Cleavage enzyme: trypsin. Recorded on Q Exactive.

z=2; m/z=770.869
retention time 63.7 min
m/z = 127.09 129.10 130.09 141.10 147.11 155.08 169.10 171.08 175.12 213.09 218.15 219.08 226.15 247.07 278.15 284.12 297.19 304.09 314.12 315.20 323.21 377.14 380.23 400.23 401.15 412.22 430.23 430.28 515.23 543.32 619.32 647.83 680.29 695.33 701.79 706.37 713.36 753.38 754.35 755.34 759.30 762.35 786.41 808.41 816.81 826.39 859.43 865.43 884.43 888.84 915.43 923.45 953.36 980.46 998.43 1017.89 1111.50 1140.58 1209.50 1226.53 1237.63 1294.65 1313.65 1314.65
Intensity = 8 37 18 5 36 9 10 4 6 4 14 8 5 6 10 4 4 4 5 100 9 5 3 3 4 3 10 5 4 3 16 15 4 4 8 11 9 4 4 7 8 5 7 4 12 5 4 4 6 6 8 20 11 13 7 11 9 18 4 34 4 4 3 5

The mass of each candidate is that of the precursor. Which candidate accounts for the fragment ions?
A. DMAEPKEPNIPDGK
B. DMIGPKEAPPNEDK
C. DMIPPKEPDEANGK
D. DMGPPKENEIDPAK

Answer: D

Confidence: almost certain, 99%
Fragment annotation: 127.09 [internal GP-CO], 129.10 [y(1)-H2O], 130.09 [y(1)-NH3], 141.10 [internal PA-CO], 147.11 [y(1)], 155.08 [internal GP], 169.10 [internal PA], 213.09 [internal DP], 218.15 [y(2)], 219.08 [a(2)], 226.15 [internal PK], 247.07 [b(2)], 284.12 [internal DPA], 297.19 [y(3)-H2O], 304.09 [b(3)], 315.20 [y(3)], 323.21 [internal PPK], 380.23 [internal GPPK], 401.15 [b(4)], 412.22 [y(4)-H2O], 430.23 [y(4)], 543.32 [y(5)], 619.32 [y(11)²⁺], 647.83 [y(12)²⁺], 713.36 [y(13)²⁺], 755.34 [b(7)], 762.35 [prec-NH3²⁺], 786.41 [y(7)], 915.43 [y(8)], 998.43 [b(9)], 1111.50 [b(10)], 1140.58 [y(10)], 1209.50 [b(11)-NH3], 1226.53 [b(11)], 1237.63 [y(11)], 1294.65 [y(12)]